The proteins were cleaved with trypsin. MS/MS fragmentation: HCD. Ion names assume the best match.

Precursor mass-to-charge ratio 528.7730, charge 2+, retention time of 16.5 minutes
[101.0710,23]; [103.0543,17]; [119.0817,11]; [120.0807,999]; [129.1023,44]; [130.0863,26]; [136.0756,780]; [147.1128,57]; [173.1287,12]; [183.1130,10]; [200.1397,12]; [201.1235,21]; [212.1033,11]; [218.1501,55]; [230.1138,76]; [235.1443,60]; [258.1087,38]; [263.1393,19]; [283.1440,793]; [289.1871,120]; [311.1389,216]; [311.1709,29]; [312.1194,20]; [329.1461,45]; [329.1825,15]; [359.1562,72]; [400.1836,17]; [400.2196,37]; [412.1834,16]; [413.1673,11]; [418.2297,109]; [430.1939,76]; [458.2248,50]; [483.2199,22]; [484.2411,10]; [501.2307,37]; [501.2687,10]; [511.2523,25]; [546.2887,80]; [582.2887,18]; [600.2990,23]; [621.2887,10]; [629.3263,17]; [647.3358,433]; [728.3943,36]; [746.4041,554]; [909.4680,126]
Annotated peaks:
- 101.0710: imm. Q
- 120.0807: imm. F
- 129.1023: y1-H2O+
- 130.0863: y1-NH3+
- 136.0756: imm. Y
- 147.1128: y1+
- 200.1397: y2-H2O+
- 201.1235: y2-NH3+
- 212.1033: internal-TQ-H2O
- 218.1501: y2+
- 230.1138: internal-TQ
- 235.1443: internal-YV-CO
- 258.1087: internal-QE
- 263.1393: internal-YV
- 283.1440: a2+
- 289.1871: y3+
- 311.1389: b2+
- 311.1709: internal-VTQ-H2O
- 329.1461: internal-QEA
- 329.1825: internal-VTQ
- 359.1562: internal-TQE
- 400.1836: internal-QEAA
- 400.2196: y4-H2O+
- 418.2297: y4+
- 430.1939: internal-TQEA
- 458.2248: internal-VTQE
- 511.2523: b4+
- 546.2887: y5+
- 629.3263: y6-H2O+
- 647.3358: y6+
- 728.3943: y7-H2O+
- 746.4041: y7+
- 909.4680: y8+
Candidate sequences:
1. FYVTQEAAK - near certain
Formula: C49H73N11O15
Calculated mass: 1055.5288 Da
Precursor mass error: +2.5 ppm
Explained intensity: 96%
Cleavages seen: 8 of 8
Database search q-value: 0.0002
Termini: one end was not made by the enzyme